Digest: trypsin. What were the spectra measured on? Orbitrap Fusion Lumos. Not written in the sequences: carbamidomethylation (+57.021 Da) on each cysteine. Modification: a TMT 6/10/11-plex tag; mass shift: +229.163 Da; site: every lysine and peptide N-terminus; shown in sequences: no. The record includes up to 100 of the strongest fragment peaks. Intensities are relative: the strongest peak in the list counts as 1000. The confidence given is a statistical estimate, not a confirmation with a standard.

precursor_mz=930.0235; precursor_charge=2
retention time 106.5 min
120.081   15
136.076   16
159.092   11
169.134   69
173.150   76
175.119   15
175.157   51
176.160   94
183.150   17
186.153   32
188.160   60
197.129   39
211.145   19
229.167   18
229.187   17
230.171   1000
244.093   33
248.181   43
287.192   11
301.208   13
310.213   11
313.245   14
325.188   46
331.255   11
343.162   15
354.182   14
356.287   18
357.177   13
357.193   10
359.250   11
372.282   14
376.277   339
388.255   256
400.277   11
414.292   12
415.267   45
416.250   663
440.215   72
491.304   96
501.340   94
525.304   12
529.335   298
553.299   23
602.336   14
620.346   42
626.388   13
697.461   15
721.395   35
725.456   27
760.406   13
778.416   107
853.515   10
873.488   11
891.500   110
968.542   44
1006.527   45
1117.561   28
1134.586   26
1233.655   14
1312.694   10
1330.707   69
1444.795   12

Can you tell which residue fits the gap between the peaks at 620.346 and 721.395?
The gap comes to 101.049. The residue that fits is threonine (T), residue mass 101.048.

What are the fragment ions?
immonium W 159.092
int(PV-CO) 169.134
int(LP-CO) 183.150
int(PV) 197.129
int(LP) 211.145
tag ion 230.171
int(QD) 244.093
int(LPV) 310.213
int(PVQ) 325.188
int(VQD) 343.162
int(QDL) 357.177
y1-NH3 359.250
y1 376.277
a1 388.255
b1 416.250
int(PVQD) 440.215
y2 491.304
a2 501.340
b2 529.335
int(PVQDL) 553.299
y3-H2O 602.336
y3 620.346
b3 626.388
a4 697.461
y4 721.395
b4 725.456
y5-H2O 760.406
y5 778.416
b5 853.515
y6-H2O 873.488
y6 891.500
b6 968.542
y7 1006.527
y8-NH3 1117.561
y8 1134.586
y9 1233.655
y10-H2O 1312.694
y10 1330.707

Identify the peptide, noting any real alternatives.
WLPVQDLGTEDK 0.99

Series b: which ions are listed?
b1, b2, b3, b4, b5 and b6.

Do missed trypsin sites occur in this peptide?
Count: 0.